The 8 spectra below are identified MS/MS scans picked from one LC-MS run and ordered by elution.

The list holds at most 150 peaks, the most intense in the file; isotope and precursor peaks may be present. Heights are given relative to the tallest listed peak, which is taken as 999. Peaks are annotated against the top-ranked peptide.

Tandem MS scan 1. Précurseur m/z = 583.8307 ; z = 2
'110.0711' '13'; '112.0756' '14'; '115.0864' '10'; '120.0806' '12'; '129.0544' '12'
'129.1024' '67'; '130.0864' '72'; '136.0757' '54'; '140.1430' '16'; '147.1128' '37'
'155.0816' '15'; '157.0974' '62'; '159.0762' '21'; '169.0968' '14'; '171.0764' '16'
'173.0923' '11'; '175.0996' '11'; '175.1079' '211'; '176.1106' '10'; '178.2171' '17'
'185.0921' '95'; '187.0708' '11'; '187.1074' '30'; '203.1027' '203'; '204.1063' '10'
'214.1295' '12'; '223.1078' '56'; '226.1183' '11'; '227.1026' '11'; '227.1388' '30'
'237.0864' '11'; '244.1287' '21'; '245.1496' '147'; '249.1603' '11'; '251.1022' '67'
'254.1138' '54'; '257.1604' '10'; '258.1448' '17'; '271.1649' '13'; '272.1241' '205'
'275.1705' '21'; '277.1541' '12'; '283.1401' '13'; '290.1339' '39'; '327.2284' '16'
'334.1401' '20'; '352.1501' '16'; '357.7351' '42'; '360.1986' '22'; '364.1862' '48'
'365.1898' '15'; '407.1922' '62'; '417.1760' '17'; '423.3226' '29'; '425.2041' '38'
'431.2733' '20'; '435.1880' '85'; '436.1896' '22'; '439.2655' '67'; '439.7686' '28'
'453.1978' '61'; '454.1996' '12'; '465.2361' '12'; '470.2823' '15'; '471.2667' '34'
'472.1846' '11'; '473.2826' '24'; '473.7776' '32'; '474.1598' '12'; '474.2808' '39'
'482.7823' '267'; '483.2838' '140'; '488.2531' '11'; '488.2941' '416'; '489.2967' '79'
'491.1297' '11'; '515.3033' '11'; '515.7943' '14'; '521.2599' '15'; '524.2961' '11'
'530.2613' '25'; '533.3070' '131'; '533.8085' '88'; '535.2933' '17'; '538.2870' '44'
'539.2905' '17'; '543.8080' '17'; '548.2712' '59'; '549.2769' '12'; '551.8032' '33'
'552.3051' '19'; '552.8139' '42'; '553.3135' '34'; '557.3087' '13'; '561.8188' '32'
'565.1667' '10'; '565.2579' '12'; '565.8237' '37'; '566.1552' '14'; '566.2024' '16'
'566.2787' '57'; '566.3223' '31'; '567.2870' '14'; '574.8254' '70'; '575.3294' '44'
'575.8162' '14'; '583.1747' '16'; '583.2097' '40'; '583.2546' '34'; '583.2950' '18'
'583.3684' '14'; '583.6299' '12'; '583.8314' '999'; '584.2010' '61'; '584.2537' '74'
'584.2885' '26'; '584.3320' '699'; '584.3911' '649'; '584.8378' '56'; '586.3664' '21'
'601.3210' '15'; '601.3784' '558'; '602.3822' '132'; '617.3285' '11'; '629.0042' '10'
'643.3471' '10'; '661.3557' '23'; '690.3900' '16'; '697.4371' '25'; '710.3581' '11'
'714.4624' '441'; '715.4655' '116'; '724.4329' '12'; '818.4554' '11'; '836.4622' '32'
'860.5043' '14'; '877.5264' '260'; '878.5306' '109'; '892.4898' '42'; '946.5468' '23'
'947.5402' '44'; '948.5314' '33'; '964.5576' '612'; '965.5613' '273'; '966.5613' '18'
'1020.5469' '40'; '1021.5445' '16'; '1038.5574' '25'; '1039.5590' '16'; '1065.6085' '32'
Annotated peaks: y1 +K 147.1128, y2 +Q 275.1705, y3 +R 431.2733, y4 +G 488.2941, y5 +I 601.3784, y6 +L 714.4624, y6++ 357.7351, y7 +Y 877.5264, y7++ 439.2655, y8 +S 964.5576, y8++ 482.7823, y9 +T 1065.6085, y9++ 533.3070, b2 +TT 203.1027, b3 +S 290.1339, b4 +Y 453.1978, b5 +L 566.2787, b8 +IGR 892.4898, b9 +Q 1020.5469, y1-H2O 129.1024, y1-NH3 130.0864, y2-H2O 257.1604, y2-NH3 258.1448, y4-H2O 470.2823, y4-NH3 471.2667, y6-NH3 697.4371, y7-NH3 860.5043, y8-H2O 946.5468, y8-H2O++ 473.7776, y9-H2O++ 524.2961, b2-H2O 185.0921, b3-H2O 272.1241, b4-H2O 435.1880, b5-H2O 548.2712, b6-H2O 661.3557, a2 175.1079, a4 425.2041, a5 538.2870, parent-H2O++ 574.8254, parent++ 583.8314, internal GR 214.1295, internal SY-CO 223.1078, internal YL-CO 249.1603, internal SY 251.1022, internal YL 277.1541, internal TSY-H2O 334.1401, internal TSY 352.1501, internal SYL 364.1862, internal TSYL 465.2361, Imm-Y 136.0757, a2 iso1 176.1106, b2 iso1 204.1063, internal SYL iso1 365.1898, b4-H2O iso1 436.1896, y7++ iso1 439.7686, b4 iso1 454.1996, y8++ iso1 483.2838, y4 iso1 489.2967, y9++ iso1 533.8085, a5 iso1 539.2905, b5-H2O iso1 549.2769, b5 iso1 567.2870, parent-H2O++ iso1 575.3294, y5 iso1 602.3822, y6 iso1 715.4655, y7 iso1 878.5306, y8 iso1 965.5613, y8 iso2 966.5613, b9 iso1 1021.5445
Proposed peptide: TTSYLIGRQK [0.99]
Share of listed intensity explained: 68%
Taxon: Homo sapiens
Stretches of unproven order: none

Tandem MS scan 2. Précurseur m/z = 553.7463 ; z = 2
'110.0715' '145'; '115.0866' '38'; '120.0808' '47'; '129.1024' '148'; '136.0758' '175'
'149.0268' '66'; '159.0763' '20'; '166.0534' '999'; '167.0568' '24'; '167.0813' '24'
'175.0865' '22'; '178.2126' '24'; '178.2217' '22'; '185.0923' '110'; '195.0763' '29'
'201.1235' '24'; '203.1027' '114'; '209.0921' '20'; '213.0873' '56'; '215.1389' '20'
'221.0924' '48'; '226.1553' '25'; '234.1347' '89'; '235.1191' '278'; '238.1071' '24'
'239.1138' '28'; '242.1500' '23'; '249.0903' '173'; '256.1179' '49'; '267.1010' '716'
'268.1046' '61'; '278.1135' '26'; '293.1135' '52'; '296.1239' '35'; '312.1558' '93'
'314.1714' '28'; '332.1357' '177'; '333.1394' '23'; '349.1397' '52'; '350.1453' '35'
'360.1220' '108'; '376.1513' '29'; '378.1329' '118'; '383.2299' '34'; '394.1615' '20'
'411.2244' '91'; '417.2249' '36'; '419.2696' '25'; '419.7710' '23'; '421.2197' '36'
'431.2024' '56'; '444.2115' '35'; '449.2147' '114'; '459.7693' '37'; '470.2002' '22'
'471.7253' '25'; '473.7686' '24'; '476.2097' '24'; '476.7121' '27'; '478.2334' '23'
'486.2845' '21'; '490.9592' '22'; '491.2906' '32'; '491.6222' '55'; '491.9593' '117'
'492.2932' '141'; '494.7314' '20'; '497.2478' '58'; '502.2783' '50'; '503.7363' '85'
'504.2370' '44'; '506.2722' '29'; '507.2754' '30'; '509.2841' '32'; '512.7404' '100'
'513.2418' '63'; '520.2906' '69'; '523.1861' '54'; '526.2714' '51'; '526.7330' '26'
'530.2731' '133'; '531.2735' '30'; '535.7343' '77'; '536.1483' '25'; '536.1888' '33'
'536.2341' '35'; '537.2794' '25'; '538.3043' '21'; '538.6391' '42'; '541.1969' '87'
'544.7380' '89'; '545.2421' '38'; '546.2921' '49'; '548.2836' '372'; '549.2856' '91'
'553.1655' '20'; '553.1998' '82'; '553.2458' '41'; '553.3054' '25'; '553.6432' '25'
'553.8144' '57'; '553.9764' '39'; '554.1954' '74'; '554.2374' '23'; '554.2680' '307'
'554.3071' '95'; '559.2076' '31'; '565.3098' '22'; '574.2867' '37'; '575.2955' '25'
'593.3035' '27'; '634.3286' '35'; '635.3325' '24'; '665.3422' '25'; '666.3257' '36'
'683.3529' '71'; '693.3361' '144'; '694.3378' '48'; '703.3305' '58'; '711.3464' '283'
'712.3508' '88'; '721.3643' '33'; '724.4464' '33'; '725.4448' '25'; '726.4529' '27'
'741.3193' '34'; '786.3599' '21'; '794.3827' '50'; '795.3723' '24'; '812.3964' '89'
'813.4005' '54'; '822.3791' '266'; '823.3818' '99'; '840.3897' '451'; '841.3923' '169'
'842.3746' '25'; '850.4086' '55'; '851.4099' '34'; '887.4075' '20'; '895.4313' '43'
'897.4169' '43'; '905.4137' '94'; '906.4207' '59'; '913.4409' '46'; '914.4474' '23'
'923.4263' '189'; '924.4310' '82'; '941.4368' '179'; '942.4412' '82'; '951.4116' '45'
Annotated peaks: y1 +M(+15.99) 166.0534, y2 +T 267.1010, y4 +YE 559.2076, b2 +HP 235.1191, b4 +DV 449.2147, b5 +V 548.2836, b6 +Y 711.3464, b7 +E 840.3897, b8 +T 941.4368, y2-CH4SO 203.1027, y2-H2O 249.0903, y3-H2O 378.1329, y4-H2O 541.1969, y8-H2O 951.4116, b3-H2O 332.1357, b4-H2O 431.2024, b5-H2O 530.2731, b6-H2O 693.3361, b7-H2O 822.3791, b8-H2O 923.4263, a4 421.2197, a5 520.2906, a6 683.3529, a7 812.3964, a8 913.4409, parent-H2O++ 544.7380, internal PD-CO 185.0923, internal PD 213.0873, internal YE 293.1135, internal PDV 312.1558, internal DVV 314.1714, internal YET-H2O 376.1513, internal YET 394.1615, internal PDVV 411.2244, internal PDVVY 574.2867, internal PDVVYE 703.3305, Imm-H 110.0715, Imm-Y 136.0758, y1 iso1 167.0568, y2 iso1 268.1046, b3-H2O iso1 333.1394, b5-H2O iso1 531.2735, parent-H2O++ iso1 545.2421, b5 iso1 549.2856, internal PDVVY iso1 575.2955, b6-H2O iso1 694.3378, b6 iso1 712.3508, a7 iso1 813.4005, b7-H2O iso1 823.3818, b7 iso1 841.3923, a8 iso1 914.4474, b8-H2O iso1 924.4310, b8 iso1 942.4412
Proposed peptide: HPDVVYETM(+15.99) [0.99]
Share of listed intensity explained: 62%
Taxon: Homo sapiens
Stretches of unproven order: H1-P2, D3-V4

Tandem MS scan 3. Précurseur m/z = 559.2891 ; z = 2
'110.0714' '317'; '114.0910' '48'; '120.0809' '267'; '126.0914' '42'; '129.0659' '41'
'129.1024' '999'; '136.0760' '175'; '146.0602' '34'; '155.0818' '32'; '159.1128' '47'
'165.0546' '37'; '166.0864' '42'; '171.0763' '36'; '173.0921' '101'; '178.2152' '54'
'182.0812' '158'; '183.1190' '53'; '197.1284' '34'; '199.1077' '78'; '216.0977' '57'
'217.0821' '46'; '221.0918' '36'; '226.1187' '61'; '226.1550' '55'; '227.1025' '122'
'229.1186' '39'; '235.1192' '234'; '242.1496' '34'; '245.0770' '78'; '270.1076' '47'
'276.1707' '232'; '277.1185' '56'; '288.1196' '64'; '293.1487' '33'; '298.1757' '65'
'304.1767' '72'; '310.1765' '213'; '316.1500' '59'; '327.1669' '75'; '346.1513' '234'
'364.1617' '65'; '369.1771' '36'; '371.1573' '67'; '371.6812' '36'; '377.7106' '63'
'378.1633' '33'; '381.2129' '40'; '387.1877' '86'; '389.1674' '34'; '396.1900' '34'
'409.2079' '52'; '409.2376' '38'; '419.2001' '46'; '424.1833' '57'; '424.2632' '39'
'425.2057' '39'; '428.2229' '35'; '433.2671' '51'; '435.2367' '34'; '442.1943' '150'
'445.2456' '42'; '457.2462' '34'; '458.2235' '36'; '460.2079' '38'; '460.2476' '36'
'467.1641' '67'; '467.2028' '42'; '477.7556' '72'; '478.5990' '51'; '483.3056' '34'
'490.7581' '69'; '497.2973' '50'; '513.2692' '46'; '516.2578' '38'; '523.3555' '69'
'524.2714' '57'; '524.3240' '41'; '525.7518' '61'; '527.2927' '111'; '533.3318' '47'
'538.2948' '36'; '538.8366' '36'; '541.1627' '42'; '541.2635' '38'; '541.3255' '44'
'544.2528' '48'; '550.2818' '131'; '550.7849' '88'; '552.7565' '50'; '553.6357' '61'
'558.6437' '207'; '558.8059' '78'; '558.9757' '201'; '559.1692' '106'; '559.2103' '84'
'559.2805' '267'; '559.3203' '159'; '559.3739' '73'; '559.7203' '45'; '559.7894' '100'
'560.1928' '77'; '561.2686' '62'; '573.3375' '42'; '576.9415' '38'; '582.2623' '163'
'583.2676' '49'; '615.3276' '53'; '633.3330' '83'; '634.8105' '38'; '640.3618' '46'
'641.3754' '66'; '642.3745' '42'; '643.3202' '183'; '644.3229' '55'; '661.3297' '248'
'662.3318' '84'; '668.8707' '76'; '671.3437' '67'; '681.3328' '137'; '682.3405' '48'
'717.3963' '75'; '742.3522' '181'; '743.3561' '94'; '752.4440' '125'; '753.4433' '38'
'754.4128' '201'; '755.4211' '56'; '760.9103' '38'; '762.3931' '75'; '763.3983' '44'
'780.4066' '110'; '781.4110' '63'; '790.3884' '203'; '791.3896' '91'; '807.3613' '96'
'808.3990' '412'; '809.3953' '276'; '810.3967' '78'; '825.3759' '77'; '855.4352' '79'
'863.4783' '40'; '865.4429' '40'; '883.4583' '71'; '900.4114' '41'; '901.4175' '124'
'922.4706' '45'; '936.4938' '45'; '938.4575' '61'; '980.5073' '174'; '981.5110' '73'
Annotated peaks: y1 +Y 182.0812, y2 +K 310.1765, y3 +F 457.2462, y6 +PTV 754.4128, y6++ 377.7106, y7 +E 883.4583, y8 +P 980.5073, y8++ 490.7581, b2 +HP 235.1192, b3 +E 364.1617, b6 +PTV 661.3297, b7 +F 808.3990, b8 +K 936.4938, y2-NH3 293.1487, y7-H2O 865.4429, b3-H2O 346.1513, b5-H2O 544.2528, b6-H2O 643.3202, b7-H2O 790.3884, a6 633.3330, a7 780.4066, parent-H2O++ 550.2818, internal PTV 298.1757, internal PEPT 425.2057, internal PTVF 445.2456, internal PEPTV 524.2714, internal PTVFK 573.3375, internal PEPTVF 671.3437, Imm-H 110.0714, Imm-F 120.0809, Imm-Y 136.0760, parent-H2O++ iso1 550.7849, b6-H2O iso1 644.3229, b6 iso1 662.3318, y6 iso1 755.4211, a7 iso1 781.4110, b7-H2O iso1 791.3896, b7 iso1 809.3953, b7 iso2 810.3967, y8 iso1 981.5110
Proposed peptide: HPEPTVFKY [0.99]
Share of listed intensity explained: 38%
Taxon: Homo sapiens
Stretches of unproven order: P4-V6

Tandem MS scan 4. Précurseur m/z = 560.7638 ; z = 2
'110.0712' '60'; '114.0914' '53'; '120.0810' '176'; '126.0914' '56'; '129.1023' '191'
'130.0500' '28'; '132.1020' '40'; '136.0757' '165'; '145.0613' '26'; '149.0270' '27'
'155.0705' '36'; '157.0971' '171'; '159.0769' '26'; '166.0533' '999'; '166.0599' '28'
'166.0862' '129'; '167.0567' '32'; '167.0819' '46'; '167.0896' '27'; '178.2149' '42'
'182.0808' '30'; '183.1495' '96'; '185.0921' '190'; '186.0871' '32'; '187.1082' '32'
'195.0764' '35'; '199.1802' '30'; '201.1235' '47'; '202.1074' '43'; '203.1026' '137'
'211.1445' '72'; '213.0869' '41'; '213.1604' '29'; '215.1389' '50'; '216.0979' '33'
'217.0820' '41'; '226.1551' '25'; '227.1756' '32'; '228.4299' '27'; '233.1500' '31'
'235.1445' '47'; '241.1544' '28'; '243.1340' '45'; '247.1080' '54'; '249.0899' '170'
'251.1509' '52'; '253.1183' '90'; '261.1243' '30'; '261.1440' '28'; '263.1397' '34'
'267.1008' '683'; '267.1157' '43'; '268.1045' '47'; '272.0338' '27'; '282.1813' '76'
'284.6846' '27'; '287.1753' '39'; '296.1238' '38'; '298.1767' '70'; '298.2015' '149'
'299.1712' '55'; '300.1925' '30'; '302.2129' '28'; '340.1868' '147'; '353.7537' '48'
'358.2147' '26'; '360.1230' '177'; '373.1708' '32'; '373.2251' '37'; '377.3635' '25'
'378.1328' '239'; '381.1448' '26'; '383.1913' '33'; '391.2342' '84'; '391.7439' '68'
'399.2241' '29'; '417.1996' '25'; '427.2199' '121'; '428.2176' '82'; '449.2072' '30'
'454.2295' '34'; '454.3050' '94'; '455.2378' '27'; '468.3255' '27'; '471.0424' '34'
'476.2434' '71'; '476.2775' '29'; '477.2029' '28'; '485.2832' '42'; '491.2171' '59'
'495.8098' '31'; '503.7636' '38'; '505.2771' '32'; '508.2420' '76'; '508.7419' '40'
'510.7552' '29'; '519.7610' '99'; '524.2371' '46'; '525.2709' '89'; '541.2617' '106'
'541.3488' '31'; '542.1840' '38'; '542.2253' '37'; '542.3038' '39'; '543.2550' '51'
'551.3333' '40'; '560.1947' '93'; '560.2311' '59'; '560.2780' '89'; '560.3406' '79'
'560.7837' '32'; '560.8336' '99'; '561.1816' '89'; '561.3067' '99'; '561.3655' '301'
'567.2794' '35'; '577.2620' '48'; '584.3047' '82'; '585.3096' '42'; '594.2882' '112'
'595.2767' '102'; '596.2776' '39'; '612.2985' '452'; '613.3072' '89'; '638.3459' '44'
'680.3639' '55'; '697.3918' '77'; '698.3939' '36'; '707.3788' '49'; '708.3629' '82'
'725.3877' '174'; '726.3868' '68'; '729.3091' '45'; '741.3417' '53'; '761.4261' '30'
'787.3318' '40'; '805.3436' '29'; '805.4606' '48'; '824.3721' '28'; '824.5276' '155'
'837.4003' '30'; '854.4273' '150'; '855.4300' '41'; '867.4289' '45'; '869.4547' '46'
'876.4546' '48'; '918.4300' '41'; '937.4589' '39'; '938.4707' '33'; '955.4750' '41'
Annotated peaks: y1 +M(+15.99) 166.0533, y2 +T 267.1008, b2 +SP 185.0921, b3 +L 298.1767, b4 +E 427.2199, b5 +N 541.2617, b6 +A 612.2985, b7 +I 725.3877, b8 +E 854.4273, b9 +T 955.4750, y2-CH4SO 203.1026, y2-H2O 249.0899, y3-H2O 378.1328, y4-H2O 491.2171, y7-H2O 805.3436, y8-H2O 918.4300, b2-H2O 167.0819, b5-NH3 524.2371, b6-H2O 594.2882, b6-NH3 595.2767, b7-H2O 707.3788, b7-NH3 708.3629, b8-NH3 837.4003, b9-H2O 937.4589, a2 157.0971, a4 399.2241, a6 584.3047, a7 697.3918, internal PL-CO 183.1495, internal NA 186.0871, internal PL 211.1445, internal LE-CO 215.1389, internal LE 243.1340, internal NAI 299.1712, internal PLE 340.1868, internal LENA 428.2176, internal PLEN 454.2295, internal PLENA 525.2709, y1 iso1 167.0567, y2 iso1 268.1045, a6 iso1 585.3096, b6-NH3 iso1 596.2776, b6 iso1 613.3072, a7 iso1 698.3939, b7 iso1 726.3868, b8 iso1 855.4300, b9-H2O iso1 938.4707
Proposed peptide: SPLENAIETM(+15.99) [0.99]
Share of listed intensity explained: 50%
Stretches of unproven order: S1-P2

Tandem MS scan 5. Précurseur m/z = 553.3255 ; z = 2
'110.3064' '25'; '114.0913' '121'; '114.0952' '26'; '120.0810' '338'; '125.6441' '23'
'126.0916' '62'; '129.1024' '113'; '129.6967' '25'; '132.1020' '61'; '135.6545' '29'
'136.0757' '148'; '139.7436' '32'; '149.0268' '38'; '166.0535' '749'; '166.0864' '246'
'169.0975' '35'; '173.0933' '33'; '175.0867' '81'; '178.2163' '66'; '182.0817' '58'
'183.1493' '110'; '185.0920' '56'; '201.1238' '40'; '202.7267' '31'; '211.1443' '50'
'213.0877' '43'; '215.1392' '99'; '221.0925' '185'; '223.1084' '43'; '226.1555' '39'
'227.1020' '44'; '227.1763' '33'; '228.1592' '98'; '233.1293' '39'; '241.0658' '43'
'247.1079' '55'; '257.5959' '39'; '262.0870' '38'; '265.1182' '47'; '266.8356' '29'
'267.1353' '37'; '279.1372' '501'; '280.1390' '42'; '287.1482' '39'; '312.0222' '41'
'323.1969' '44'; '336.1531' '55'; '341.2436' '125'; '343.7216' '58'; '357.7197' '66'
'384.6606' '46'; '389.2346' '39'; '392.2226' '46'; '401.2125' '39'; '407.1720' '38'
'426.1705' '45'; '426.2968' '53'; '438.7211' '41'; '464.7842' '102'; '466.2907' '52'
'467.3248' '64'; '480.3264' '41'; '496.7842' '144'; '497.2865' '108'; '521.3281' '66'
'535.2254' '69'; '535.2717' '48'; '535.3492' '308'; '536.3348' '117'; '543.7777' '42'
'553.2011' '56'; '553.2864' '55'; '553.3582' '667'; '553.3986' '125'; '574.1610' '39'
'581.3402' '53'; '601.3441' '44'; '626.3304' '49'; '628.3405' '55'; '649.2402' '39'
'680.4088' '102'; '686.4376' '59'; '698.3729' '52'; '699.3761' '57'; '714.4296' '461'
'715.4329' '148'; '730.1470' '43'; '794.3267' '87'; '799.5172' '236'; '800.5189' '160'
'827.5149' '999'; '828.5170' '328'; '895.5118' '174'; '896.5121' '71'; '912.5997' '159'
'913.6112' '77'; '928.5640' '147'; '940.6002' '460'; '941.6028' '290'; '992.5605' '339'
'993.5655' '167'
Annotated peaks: y1 +M(+15.99) 166.0535, y2 +L 279.1372, y3 +I 392.2226, y7 895.5118, y8 +P 992.5605, y8++ 496.7842, b2 +IP 211.1443, b4 +LR 480.3264, b6 +YA 714.4296, b6++ 357.7197, b7 +I 827.5149, b8 +L 940.6002, y2-CH4SO 215.1392, y8-CH4SO 928.5640, y8-CH4SO++ 464.7842, a2 183.1493, a6 686.4376, a7 799.5172, a8 912.5997, parent-CH4SO++ 521.3281, internal IL 227.1763, internal PLRYA 601.3441, Imm-Y 136.0757, y2 iso1 280.1390, y8++ iso1 497.2865, b6 iso1 715.4329, a7 iso1 800.5189, b7 iso1 828.5170, y7 iso1 896.5121, a8 iso1 913.6112, b8 iso1 941.6028, y8 iso1 993.5655
Proposed peptide: IPLRYAILM(+15.99) [0.99]
Share of listed intensity explained: 56%
Taxon: Homo sapiens
Stretches of unproven order: L3-R4, Y5-A6

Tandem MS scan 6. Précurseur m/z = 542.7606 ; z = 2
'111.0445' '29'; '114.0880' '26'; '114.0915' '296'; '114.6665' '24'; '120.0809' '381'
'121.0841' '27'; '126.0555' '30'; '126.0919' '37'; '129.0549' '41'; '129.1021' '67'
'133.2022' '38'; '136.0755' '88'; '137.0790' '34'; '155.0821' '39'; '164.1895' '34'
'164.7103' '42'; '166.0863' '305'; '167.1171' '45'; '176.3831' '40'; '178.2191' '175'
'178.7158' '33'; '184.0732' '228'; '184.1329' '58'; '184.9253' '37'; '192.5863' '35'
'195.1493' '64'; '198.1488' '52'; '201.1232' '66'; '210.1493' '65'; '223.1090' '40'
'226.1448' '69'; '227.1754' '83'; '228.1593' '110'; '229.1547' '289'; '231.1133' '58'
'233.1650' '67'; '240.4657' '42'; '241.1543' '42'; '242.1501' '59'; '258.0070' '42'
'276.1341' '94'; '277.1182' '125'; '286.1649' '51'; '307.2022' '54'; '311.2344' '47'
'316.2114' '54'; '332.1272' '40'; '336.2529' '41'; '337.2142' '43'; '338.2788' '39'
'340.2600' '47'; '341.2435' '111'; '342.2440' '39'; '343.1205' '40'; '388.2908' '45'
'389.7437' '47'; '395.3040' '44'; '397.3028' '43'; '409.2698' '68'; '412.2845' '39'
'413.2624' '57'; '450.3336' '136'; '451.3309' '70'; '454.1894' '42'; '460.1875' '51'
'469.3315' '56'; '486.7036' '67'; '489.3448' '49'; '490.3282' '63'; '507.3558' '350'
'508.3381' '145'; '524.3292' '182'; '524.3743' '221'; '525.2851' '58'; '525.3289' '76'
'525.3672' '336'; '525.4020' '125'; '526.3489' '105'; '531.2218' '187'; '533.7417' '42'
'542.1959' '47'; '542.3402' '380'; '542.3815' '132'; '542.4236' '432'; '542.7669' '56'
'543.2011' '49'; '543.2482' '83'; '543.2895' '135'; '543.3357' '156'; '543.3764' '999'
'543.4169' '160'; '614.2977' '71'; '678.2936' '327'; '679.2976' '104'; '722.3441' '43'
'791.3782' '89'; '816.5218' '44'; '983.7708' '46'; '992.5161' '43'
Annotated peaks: y1 +F 166.0863, b3 +M(+15.99)PS 332.1272, b4 +Q 460.1875, b5 +A 531.2218, b6 +F 678.2936, b7 +L 791.3782, y2-H2O 276.1341, y2-NH3 277.1182, b6-CH4SO 614.2977, Imm-F 120.0809, Imm-F iso1 121.0841, b6 iso1 679.2976
Proposed peptide: M(+15.99)PSQAFLQF [0.99]
Share of listed intensity explained: 18%
Taxon: Homo sapiens
Stretches of unproven order: M1-S3

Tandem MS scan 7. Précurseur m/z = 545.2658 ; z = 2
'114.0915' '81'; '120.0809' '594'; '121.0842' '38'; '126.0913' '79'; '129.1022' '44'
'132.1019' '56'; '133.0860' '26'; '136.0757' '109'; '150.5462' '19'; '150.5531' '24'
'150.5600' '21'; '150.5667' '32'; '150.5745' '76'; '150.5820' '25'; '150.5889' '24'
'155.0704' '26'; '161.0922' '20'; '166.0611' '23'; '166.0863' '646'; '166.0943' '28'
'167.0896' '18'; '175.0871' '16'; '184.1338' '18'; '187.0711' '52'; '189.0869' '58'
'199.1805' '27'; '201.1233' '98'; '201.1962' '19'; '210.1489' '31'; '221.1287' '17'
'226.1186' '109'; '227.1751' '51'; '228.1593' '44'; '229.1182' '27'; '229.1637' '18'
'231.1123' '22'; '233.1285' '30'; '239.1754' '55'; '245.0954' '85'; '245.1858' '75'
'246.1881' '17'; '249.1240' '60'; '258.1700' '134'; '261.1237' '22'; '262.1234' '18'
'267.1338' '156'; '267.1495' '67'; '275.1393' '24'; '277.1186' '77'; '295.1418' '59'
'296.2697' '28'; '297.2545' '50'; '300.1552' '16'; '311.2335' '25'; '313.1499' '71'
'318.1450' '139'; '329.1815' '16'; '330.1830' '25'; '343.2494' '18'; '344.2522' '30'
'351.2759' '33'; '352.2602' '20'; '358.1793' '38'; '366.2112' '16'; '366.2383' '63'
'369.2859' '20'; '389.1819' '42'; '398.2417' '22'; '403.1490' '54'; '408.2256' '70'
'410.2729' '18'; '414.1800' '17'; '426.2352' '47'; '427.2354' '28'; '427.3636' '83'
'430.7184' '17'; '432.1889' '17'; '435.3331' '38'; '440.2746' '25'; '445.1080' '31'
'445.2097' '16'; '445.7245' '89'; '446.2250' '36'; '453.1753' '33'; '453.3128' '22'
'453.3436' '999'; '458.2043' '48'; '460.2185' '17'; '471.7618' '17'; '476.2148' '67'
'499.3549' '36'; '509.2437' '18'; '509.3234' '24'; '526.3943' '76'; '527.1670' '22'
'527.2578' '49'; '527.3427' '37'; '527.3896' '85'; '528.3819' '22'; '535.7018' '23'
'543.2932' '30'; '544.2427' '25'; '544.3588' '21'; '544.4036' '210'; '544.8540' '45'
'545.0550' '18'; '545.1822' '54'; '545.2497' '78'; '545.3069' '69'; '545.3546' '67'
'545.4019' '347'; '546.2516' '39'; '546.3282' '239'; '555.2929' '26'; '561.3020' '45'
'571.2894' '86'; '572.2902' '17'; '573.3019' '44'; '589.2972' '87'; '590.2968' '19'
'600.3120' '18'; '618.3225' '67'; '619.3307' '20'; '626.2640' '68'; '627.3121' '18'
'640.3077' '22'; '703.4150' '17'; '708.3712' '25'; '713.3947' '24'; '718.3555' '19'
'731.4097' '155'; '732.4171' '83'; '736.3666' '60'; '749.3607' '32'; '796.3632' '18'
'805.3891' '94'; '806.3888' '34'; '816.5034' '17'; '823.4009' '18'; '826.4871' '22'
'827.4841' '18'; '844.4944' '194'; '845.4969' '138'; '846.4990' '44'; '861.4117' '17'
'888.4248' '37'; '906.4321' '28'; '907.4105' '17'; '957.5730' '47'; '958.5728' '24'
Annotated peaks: y1 +F 166.0863, y2 +T 267.1338, b2 +YP 261.1237, b3 +Q 389.1819, b4 +S 476.2148, b5 +I 589.2972, b6 +F 736.3666, b7 +S 823.4009, y2-H2O 249.1240, b4-H2O 458.2043, b5-H2O 571.2894, b6-H2O 718.3555, b7-H2O 805.3891, b8-H2O 906.4321, a2 233.1285, a5 561.3020, a6 708.3712, internal PQS-H2O 295.1418, internal PQS 313.1499, internal QSI 329.1815, internal PQSI 426.2352, internal PQSIF 573.3019, Imm-F 120.0809, Imm-Y 136.0757, Imm-F iso1 121.0842, y1 iso1 167.0896, internal PQSI iso1 427.2354, b5-H2O iso1 572.2902, b5 iso1 590.2968, b7-H2O iso1 806.3888
Proposed peptide: YPQSIFSTF [0.99]
Share of listed intensity explained: 28%
Taxon: Homo sapiens
Stretches of unproven order: Y1-P2

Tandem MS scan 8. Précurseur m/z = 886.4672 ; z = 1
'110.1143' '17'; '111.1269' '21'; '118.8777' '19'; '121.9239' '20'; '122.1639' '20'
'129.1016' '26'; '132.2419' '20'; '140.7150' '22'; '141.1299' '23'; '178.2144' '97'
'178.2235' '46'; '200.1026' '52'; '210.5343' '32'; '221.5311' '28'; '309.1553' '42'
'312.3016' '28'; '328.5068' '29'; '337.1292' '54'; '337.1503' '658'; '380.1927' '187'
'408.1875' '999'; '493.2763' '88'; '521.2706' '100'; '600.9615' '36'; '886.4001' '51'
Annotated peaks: b4 337.1503, b5 +A 408.1875, b6 +I 521.2706, a4 309.1553, a5 380.1927, a6 493.2763, internal AGA 200.1026
Proposed peptide: (-17.03)-QPAGAIVTF [0.90]
Share of listed intensity explained: 78%
Taxon: Homo sapiens
Stretches of unproven order: Q1-G4, V7-F9

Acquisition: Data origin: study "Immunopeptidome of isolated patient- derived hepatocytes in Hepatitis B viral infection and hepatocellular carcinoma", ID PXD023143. The material is from Homo sapiens. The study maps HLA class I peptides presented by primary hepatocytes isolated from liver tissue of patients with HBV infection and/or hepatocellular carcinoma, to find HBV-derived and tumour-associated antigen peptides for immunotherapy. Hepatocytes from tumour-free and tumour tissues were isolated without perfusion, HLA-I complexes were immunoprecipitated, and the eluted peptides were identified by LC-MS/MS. Sample details: extract: HLA-I bound peptides (immunoprecipitation). A protease was not used on the sample before the peptides were measured. MS instrument: Orbitrap Fusion Lumos | fragmentation: HCD.